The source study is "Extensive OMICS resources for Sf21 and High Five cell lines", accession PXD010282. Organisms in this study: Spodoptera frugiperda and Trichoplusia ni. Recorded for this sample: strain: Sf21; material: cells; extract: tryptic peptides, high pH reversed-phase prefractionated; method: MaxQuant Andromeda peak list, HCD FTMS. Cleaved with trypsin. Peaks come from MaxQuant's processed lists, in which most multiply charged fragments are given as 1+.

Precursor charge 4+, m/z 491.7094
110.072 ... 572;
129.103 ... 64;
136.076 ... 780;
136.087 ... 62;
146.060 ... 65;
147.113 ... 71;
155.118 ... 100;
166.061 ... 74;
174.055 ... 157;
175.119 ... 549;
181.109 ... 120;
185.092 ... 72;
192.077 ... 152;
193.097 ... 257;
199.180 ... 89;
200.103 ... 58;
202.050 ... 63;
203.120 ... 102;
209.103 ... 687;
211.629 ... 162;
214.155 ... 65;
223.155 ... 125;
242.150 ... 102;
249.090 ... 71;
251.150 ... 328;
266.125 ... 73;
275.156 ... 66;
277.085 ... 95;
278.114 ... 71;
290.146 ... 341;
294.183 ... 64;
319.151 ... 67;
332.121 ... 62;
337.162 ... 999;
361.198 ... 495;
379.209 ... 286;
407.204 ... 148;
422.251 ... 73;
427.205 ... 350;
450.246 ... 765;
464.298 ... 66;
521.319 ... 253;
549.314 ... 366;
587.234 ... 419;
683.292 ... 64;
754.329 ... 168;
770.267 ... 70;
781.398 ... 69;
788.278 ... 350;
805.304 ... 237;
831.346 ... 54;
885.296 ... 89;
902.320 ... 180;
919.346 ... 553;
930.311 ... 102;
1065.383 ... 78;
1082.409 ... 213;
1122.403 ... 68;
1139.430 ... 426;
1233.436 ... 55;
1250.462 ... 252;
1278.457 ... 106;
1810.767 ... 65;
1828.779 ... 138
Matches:
1. AHQLVM(ox)EGYNW(diox)C(cam)HDR | probable
Elemental formula: C82H118N26O27S2 | Theoretical neutral mass: 1962.8101 Da | Explained intensity: 72% | Bonds covered: 12 of 14 | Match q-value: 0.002 | Precursor neutral mass: 1962.808 Da | Order not shown by the fragments: A1-H2, M6-E7
Ion assignments: y1 175.119 | y2 290.146 | y3 427.205 | y4 587.234 | y5 805.304 | y6 919.346 | y7 1082.409 | y8 1139.430 | b2 209.103 | b3 337.162 | b4 450.246 | b5 549.314 | y5-NH3 788.278 | y6-NH3 902.320 | y7-NH3 1065.383 | y8-NH3 1122.403 | y9-H2O 1250.462 | y14-CH4SO 1828.779 | b3-H2O 319.151 | a2 181.109 | a4 422.251 | a5 521.319 | internal QL-CO 214.155 | internal QL 242.150 | internal M(ox)E-CO 249.090 | internal HQ 266.125 | internal M(ox)E 277.085 | internal YN 278.114 | internal HQL 379.209 | immonium H 110.072 | immonium Y 136.076